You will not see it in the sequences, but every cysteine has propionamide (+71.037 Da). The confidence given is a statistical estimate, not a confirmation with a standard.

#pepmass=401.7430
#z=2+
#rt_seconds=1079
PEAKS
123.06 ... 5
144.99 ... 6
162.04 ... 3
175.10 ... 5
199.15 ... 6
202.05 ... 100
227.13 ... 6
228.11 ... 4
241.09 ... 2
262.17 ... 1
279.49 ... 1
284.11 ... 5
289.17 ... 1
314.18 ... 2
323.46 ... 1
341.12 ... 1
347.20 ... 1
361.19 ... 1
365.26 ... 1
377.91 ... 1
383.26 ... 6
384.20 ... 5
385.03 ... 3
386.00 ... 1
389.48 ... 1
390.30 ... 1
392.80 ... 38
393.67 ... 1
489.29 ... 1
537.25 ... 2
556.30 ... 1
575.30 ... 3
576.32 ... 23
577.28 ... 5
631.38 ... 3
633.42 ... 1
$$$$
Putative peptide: LLSQVSR
Match probability: 98%
Elemental formula: C34H63N11O11 | Precursor error: +0.7 ppm | Cleavages seen: 3 of 6 | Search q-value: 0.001 | Neutral mass: 801.471 Da | Order taken from the database: Q4-S6
Peak labels:
175.10: y1
199.15: a2
227.13: b2
314.18: b3
392.80: prec-H2O^2
576.32: y5
577.28: y5 isotope

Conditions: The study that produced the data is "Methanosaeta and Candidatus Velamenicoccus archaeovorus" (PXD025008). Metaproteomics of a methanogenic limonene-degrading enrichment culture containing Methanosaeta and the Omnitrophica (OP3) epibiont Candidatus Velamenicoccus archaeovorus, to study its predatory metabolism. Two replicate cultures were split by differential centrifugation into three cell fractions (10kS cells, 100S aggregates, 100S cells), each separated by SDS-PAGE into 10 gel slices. Conditions of this sample: run type: fraction series; organism: Methanosaeta and Candidatus Velamenicoccus archaeovorus (enrichment culture); material: cells; medium: methanogenic medium with limonene as carbon source; extract: 10 000 S pellet (10kS cells); fraction: gel slice 02. Digestion of the proteins employed trypsin. Acquired on LTQ Orbitrap Velos with CID. Fragment m/z values are accurate only to about 0.5.